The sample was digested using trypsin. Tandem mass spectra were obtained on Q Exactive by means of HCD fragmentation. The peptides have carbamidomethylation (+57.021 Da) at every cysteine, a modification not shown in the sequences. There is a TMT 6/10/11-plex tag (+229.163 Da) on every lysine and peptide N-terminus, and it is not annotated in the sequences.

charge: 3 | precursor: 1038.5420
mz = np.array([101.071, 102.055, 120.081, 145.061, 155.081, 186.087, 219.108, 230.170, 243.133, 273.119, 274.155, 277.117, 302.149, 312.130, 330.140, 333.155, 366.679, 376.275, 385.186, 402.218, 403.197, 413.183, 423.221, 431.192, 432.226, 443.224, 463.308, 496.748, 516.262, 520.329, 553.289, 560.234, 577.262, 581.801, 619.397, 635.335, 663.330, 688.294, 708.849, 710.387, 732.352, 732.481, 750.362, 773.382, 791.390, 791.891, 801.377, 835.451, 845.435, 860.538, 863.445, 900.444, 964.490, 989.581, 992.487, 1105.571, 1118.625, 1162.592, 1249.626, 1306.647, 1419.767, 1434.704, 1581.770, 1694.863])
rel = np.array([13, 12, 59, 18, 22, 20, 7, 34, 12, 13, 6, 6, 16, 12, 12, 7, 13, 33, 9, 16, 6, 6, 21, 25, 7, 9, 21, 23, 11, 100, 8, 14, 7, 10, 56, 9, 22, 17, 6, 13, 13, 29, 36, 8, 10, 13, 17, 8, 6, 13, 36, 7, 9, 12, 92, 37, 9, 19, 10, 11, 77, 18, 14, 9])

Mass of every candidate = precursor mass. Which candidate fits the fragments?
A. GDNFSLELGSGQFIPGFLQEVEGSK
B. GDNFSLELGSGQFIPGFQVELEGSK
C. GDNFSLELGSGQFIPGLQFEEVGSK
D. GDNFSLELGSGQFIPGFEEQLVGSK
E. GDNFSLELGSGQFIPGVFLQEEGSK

Answer: D, GDNFSLELGSGQFIPGFEEQLVGSK.

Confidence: firm
Identified fragments: 101.071: Imm-Q, 102.055: Imm-E, 120.081: Imm-F, 145.061: internal GS, 155.081: internal PG, 186.087: internal GQ, 230.170: whole tag, 243.133: internal LE, 273.119: internal SGQ, 277.117: internal FE, 302.149: internal PGF, 330.140: internal GSGQ, 333.155: internal GQF, 376.275: y1+, 402.218: b2+, 431.192: internal PGFE, 463.308: y2+, 516.262: b3+, 520.329: y3+, 560.234: internal PGFEE, 619.397: y4+, 635.335: a4+, 663.330: b4+, 688.294: internal PGFEEQ, 710.387: y11++, 732.352: b5-H2O+, 732.481: y5+, 750.362: b5+, 835.451: a6+, 845.435: b6-H2O+, 860.538: y6+, 863.445: b6+, 964.490: a7+, 989.581: y7+, 992.487: b7+, 1105.571: b8+, 1118.625: y8+, 1162.592: b9+, 1249.626: b10+, 1306.647: b11+, 1419.767: y11+, 1434.704: b12+, 1581.770: b13+, 1694.863: b14+